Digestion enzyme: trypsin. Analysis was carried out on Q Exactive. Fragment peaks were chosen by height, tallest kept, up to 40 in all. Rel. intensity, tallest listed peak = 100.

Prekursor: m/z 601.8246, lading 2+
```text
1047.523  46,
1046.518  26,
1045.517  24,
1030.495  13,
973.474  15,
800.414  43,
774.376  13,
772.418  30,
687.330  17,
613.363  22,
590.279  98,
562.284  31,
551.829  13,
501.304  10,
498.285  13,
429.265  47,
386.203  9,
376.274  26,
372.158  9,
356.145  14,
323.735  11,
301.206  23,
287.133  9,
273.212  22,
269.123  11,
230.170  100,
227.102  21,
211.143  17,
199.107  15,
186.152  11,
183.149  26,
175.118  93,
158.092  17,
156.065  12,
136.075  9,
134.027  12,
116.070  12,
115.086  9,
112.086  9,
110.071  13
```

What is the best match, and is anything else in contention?
(+229.16)-AQ(+0.98)C(+57.02)PIVER (secure, 98%)

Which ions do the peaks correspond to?
imm(R-NH3) = 112.09, y1-NH3 = 158.09, y1 = 175.12, intact tag = 230.17, a1 = 273.21, y2-NH3 = 287.13, b1 = 301.21, y3-NH3 = 386.20, a3 = 562.28, b3 = 590.28, y5 = 613.36, b4 = 687.33, a5 = 772.42, b5 = 800.41